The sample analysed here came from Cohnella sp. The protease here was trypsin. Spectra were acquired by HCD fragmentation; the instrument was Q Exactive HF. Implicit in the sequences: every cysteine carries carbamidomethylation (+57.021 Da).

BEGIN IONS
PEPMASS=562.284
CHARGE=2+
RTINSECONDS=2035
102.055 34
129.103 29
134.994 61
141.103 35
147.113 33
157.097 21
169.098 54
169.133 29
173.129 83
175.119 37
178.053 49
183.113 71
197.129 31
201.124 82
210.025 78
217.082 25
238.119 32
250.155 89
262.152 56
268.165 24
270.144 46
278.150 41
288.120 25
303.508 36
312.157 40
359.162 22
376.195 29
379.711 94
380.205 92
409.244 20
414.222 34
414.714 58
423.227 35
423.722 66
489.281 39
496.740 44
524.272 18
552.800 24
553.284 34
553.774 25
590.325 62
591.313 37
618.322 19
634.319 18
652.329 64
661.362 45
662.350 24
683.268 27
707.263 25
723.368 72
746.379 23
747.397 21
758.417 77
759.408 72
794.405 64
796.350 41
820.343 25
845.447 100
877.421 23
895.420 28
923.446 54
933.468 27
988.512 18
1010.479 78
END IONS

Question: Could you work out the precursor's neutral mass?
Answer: Neutral mass = 2 × (m/z − 1.00728) = 1122.553 Da.

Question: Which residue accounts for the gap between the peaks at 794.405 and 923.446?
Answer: The difference is 129.041, which corresponds to glutamate (E), residue mass 129.043.

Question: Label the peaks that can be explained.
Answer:
y1 147.113
y3 409.244
y4 524.272
y6 652.329
y7 723.368
y8 794.405
y9 923.446
y10 1010.479
b2 201.124
y1-H2O 129.103
y6-H2O 634.319
y10-H2O^2 496.740
b2-H2O 183.113
b3-H2O 312.157
a2 173.129
prec-H2O^2 553.284
prec-NH3^2 553.774
int(SEA) 288.120
Imm-E 102.055

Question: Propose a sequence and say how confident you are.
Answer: ISEAAGADYVK
Match confidence: near certain, 99%